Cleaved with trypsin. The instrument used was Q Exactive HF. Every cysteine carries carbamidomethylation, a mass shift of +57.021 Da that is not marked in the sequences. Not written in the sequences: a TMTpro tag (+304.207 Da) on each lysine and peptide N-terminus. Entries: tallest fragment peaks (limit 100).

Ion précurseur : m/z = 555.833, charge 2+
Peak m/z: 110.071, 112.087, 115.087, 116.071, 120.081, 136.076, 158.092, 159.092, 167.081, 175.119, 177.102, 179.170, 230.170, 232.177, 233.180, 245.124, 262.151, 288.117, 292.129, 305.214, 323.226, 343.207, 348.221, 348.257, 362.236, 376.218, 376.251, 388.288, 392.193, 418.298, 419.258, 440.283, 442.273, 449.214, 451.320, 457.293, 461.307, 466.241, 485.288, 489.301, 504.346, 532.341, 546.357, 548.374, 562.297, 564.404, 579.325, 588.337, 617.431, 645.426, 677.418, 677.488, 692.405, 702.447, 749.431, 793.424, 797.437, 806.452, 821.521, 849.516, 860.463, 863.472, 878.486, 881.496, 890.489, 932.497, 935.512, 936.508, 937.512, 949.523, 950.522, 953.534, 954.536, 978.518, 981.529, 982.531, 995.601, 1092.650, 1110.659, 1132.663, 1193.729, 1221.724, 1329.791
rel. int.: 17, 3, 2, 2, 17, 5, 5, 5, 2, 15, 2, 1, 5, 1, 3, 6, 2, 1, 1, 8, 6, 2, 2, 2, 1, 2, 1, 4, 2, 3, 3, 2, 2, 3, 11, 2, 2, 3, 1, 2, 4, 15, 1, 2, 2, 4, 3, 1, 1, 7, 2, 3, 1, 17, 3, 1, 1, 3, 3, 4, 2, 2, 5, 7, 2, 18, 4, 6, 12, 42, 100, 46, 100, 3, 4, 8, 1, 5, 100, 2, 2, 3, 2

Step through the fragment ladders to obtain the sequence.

Given a precursor m/z of 555.833 and a charge of 2+, the neutral mass equals 1109.651 Da.

From the C-terminus, the y series, with water plus one proton (19.018) as its origin:
y1 175.119: +156.101 = R
y2 262.151: +87.032 = S
y4 466.241: +204.090 = maybe F + G; order not shown
y5 579.325: +113.084 = L/I
y6 692.405: +113.080 = L/I
y7 749.431: +57.026 = G
Taking the last y ion from MH+ leaves 361.23 = G with the terminal +304.21

b series, N-terminal end first, starting from the mass of a proton (1.007):
b1 362.236: +361.229 = G with the terminal +304.21
b2 419.258: +57.022 = G
b3 532.341: +113.083 = L/I
b4 645.426: +113.085 = L/I
b5 702.447: +57.021 = G
b6 849.516: +147.069 = F
The whole peptide (MH+ - H2O) lies 243.13 above the last b ion, matching maybe R + S; order not shown

It matches GGLIGFSR, which is 1109.652 Da by calculation. The masses do not tell L from I, so that choice is not read from the ladders.

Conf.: near certain
Peak labels: [(175.12, "y1"), (262.15, "y2"), (466.24, "y4"), (579.33, "y5"), (692.41, "y6"), (749.43, "y7"), (362.24, "b1"), (419.26, "b2"), (532.34, "b3"), (645.43, "b4"), (702.45, "b5"), (849.52, "b6"), (158.09, "y1-NH3"), (245.12, "y2-NH3"), (392.19, "y3-NH3"), (449.21, "y4-NH3"), (562.30, "y5-NH3"), (504.35, "a3"), (617.43, "a4"), (821.52, "a6"), (1110.66, "prec"), (112.09, "imm R-NH3"), (120.08, "imm F"), (305.21, "tag ion")]